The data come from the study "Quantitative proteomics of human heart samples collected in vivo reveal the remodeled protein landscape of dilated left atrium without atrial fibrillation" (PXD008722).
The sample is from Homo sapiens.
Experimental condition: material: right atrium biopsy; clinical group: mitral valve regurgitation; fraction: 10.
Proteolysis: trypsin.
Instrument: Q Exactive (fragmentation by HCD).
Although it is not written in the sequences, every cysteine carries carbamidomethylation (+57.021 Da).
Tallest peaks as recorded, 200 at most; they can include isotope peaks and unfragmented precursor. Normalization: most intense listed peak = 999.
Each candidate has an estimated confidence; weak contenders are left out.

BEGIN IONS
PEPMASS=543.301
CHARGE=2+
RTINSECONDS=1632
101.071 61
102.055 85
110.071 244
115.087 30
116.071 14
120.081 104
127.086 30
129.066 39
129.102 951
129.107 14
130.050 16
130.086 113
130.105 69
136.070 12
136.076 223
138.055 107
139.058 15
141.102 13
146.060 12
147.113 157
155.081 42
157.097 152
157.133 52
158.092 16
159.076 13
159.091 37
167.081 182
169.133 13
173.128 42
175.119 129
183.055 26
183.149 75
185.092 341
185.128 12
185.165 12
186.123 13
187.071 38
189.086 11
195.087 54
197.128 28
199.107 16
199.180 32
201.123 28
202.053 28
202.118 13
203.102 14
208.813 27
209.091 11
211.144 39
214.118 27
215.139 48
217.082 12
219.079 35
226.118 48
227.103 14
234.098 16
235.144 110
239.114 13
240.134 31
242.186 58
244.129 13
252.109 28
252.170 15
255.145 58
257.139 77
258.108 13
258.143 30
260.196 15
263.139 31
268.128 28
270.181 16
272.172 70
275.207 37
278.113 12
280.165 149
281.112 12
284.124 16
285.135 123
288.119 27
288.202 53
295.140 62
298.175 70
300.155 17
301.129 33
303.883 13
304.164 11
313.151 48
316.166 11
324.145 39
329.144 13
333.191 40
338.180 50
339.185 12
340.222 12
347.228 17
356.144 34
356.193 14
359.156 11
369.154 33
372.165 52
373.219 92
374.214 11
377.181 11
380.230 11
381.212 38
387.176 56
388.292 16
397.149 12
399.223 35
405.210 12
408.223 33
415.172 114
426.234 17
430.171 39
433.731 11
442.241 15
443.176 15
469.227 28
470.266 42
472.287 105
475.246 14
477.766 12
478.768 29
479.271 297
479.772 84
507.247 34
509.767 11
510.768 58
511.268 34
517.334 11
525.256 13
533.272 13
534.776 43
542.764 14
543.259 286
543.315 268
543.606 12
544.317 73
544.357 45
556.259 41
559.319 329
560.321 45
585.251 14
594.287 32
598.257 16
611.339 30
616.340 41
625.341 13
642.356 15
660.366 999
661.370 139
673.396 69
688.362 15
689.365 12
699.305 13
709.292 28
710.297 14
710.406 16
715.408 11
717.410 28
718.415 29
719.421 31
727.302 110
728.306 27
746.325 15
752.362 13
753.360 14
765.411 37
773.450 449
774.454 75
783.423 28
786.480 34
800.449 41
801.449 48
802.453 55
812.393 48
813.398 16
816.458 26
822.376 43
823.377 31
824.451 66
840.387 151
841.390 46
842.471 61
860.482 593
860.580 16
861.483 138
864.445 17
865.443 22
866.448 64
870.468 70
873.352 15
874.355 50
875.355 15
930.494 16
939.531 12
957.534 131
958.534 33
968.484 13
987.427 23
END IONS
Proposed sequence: GAPSITSVTPR, firm, 99%
Elemental formula: C46H80N14O16
Calculated mass: 1084.5877 Da
Cleavages seen: 9 of 10
Source protein: TRAF family member-associated NF-kappa-B activator (TANK, Q92844)
Observed mass: 1084.587 Da
Residues whose order the peaks leave open: G1-A2
Labelled peaks:
* 101.071 = a2
* 129.066 = b2
* 158.092 = y1-NH3
* 175.119 = y1
* 226.118 = b3
* 255.145 = y2-NH3
* 272.172 = y2
* 280.165 = y5²⁺
* 295.140 = b4-H2O
* 298.175 = int. PSI
* 313.151 = b4
* 356.193 = y3-NH3
* 373.219 = y3
* 399.223 = int. PSIT
* 408.223 = b5-H2O
* 426.234 = b5
* 470.266 = y9-H2O²⁺
* 472.287 = y4
* 479.271 = y9²⁺
* 479.772 = y9²⁺ 13C
* 559.319 = y5
* 560.321 = y5 13C
* 642.356 = y6-H2O
* 660.366 = y6
* 661.370 = y6 13C
* 773.450 = y7
* 774.454 = y7 13C
* 842.471 = y8-H2O
* 860.482 = y8
* 861.483 = y8 13C
* 939.531 = y9-H2O
* 957.534 = y9
* 958.534 = y9 13C